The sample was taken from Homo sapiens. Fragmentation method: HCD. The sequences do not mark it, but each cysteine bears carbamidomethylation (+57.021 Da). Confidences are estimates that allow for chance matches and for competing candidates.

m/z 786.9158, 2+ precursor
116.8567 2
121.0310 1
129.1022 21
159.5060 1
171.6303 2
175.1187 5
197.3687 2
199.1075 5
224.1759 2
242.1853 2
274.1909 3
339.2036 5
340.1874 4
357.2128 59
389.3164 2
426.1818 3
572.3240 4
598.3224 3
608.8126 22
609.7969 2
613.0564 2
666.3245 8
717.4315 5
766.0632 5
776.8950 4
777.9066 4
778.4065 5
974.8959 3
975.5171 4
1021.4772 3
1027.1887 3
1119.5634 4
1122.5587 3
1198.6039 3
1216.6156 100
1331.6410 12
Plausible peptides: unknown